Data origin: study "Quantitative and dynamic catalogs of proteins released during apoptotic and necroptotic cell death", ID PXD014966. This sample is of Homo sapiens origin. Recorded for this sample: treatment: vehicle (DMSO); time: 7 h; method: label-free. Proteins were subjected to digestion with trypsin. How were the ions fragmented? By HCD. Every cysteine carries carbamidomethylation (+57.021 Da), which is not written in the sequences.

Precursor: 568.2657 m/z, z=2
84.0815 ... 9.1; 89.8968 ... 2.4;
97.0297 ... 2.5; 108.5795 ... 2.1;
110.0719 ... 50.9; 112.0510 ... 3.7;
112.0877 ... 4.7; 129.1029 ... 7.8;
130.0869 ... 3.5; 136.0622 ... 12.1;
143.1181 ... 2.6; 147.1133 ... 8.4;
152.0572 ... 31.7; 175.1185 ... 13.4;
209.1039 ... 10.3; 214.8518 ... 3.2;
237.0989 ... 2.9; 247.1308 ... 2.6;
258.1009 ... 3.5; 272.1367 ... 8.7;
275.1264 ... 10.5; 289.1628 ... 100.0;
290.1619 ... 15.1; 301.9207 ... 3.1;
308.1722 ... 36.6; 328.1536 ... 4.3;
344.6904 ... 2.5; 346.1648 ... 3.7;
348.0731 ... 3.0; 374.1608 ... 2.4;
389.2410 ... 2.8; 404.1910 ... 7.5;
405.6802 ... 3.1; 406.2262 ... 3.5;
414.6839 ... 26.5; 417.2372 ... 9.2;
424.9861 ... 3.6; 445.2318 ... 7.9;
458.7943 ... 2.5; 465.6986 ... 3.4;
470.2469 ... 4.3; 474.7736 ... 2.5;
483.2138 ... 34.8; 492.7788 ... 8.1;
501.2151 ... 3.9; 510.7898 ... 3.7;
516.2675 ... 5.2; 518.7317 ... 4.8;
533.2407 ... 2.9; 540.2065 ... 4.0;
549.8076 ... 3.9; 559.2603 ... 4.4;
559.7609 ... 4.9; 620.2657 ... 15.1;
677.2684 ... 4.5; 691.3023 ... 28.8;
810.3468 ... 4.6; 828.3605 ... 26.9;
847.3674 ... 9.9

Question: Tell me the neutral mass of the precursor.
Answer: From (m/z − 1.00728) × 2 we get 1134.517 Da.

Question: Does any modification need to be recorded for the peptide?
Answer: Yes, it carries deamidation on N8.

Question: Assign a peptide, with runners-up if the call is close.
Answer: VAHHASEN[Deamidated]NR
Match confidence: 99%

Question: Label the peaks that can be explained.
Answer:
mz,ion
175.1185,y1
289.1628,y2
404.1910,y3
620.2657,y5
691.3023,y6
828.3605,y7
414.6839,y7++
483.2138,y8++
518.7317,y9++
308.1722,b3
445.2318,b4
516.2675,b5
847.3674,b8
272.1367,y2-NH3
810.3468,y7-H2O
405.6802,y7-H2O++
290.1619,b3-H2O
143.1181,a2
417.2372,a4
559.2603,prec-H2O++
209.1039,internal-AH
247.1308,internal-HH-CO
275.1264,internal-HH
346.1648,internal-AHH
110.0719,imm(H)
112.0877,imm(R-NH3)
559.7609,prec-H2O++ 13C

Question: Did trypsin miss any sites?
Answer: Missed cleavages: none.

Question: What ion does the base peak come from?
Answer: At m/z 289.1628 the ion is y2, which denotes the last 2 residues (NR), charge 1+.

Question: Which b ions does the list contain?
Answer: b3, b4, b5 and b8.